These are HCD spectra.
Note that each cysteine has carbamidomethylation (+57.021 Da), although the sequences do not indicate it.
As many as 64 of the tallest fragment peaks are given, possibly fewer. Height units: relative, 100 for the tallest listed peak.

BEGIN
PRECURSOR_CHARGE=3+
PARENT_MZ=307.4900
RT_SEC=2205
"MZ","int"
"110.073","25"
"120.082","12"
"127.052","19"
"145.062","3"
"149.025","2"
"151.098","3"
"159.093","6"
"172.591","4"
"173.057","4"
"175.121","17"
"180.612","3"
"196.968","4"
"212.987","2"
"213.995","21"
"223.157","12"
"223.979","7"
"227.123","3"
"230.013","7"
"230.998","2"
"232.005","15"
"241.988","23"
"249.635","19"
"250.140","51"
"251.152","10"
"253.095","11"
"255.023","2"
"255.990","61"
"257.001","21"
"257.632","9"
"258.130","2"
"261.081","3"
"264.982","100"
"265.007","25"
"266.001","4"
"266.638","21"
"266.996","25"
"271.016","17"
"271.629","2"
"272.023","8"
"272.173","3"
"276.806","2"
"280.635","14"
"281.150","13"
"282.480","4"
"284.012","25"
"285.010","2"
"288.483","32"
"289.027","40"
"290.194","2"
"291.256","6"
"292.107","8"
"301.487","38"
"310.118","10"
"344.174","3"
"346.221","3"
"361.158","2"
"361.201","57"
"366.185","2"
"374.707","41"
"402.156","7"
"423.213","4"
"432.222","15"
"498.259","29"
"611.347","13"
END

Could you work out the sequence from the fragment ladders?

Precursor: m/z 307.4900; charge: 3+; neutral mass: 919.448 Da.

y fragments, read from the C-terminus, starting with one water and one proton (19.018):
y1 175.121: +156.103 = R
y2 361.201: +186.080 = W
y3 498.259: +137.058 = H
y4 611.347: +113.088 = L/I
Spacing between the final y ion and MH+: 309.11 = unidentified residues

From a start of one proton (1.007), the b ions read from the N-terminal end:
b2 173.057: +172.050 = possibly D + G
b3 310.118: +137.061 = H

Sequence with mass gaps: [172.050]HLHWR. Any L could be I.

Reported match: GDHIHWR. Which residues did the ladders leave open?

GD accounts for the 172.050 gap (calc. 172.048).
Whole peptide: calculated 919.441 Da, measured 919.448.

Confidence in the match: 99%
Fragment matches: immonium H = 110.073; a2 = 145.062; immonium W = 159.093; y2-NH3++ = 172.591; b2 = 173.057; y1 = 175.121; y3++ = 249.635; y5+++ = 250.140; b5-H2O++ = 271.629; b5++ = 280.635; y6+++ = 288.483; b3-H2O = 292.107; prec-H2O+++ = 301.487; b3 = 310.118; y2-NH3 = 344.174; y2 = 361.201; y5++ = 374.707; y6-H2O++ = 423.213; y6++ = 432.222; y3 = 498.259; y4 = 611.347